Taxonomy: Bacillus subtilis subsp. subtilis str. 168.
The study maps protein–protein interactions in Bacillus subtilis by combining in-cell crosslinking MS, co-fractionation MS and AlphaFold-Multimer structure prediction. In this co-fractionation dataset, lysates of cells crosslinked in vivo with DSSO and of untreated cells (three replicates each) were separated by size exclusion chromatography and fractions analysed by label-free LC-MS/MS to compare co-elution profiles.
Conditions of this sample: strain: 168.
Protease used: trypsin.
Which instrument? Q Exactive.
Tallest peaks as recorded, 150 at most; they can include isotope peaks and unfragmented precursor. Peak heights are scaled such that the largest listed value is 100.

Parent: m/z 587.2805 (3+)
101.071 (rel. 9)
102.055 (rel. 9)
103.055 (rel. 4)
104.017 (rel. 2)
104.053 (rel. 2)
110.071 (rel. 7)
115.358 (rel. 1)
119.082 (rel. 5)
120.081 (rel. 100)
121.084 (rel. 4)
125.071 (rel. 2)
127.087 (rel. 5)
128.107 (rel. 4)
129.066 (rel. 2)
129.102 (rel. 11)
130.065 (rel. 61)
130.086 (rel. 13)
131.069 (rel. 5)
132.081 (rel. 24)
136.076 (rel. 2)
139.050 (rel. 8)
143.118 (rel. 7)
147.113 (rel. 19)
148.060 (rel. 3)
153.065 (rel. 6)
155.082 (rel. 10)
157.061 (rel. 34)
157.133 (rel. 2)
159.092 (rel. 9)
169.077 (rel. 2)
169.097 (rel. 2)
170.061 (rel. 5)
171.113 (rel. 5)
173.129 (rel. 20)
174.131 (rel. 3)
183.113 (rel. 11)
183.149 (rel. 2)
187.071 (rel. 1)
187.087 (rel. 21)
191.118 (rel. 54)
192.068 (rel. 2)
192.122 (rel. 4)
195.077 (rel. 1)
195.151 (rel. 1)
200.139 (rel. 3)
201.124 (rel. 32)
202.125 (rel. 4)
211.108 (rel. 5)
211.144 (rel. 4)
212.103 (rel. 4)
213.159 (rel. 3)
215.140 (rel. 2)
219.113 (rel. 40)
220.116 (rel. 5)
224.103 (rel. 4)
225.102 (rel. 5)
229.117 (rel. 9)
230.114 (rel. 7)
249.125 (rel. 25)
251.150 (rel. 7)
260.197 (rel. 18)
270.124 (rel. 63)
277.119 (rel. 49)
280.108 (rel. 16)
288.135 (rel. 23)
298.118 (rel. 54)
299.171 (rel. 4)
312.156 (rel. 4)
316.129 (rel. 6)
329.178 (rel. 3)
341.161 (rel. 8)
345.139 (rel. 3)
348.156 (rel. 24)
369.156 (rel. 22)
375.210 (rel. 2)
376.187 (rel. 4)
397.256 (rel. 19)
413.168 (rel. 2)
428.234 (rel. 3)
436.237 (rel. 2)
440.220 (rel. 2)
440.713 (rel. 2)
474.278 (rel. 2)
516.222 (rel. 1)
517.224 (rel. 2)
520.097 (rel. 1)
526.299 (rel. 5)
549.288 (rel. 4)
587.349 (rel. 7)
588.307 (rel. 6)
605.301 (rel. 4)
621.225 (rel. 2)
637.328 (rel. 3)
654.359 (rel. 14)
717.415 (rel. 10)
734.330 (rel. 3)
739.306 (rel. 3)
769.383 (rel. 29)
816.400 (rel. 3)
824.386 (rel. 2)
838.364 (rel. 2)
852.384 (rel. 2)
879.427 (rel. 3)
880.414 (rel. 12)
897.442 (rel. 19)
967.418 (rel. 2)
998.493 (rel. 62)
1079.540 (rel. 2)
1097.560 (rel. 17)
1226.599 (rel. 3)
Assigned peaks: 147.113: y1 +K, 260.197: y2 +L, 397.256: y3 +H, 526.299: y4 +E, 654.359: y5 +Q, 769.383: y6 +D, 897.442: y7 +Q, 998.493: y8 +T, 1097.560: y9 +V, 549.288: y9 2+, 1226.599: y10 +E, 316.129: b2 +EW, 129.102: y1-H2O, 130.086: y1-NH3, 637.328: y5-NH3, 376.187: y6-H2O 2+, 879.427: y7-H2O, 880.414: y7-NH3, 440.220: y7-H2O 2+, 440.713: y7-NH3 2+, 1079.540: y9-H2O, 298.118: b2-H2O, 369.156: b3-H2O, 516.222: b4-H2O, 102.055: a1, 288.135: a2, 173.129: int(VT-CO), 183.113: int(VT-H2O), 191.118: int(AF-CO), 201.124: int(VT), 211.108: int(EV-H2O), 212.103: int(TQ-H2O), 219.113: int(AF), 229.117: int(EV), 230.114: int(TQ), 249.125: int(FE-CO), 251.150: int(HL), 277.119: int(FE), 345.139: int(TQD), 348.156: int(AFE), 101.071: immonium Q, 110.071: immonium H, 120.081: immonium F, 159.092: immonium W, 121.084: immonium F isotope, 174.131: int(VT-CO) isotope, 192.122: int(AF-CO) isotope, 202.125: int(VT) isotope, 220.116: int(AF) isotope
Top candidate: EWAFEVTQDQEHLK
Certainty: 99%
Explained intensity: 67%; Bonds covered: 11 of 13; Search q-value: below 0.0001; Neutral mass: 1758.820 Da; Residues whose order the peaks leave open: E1-W2, A3-F4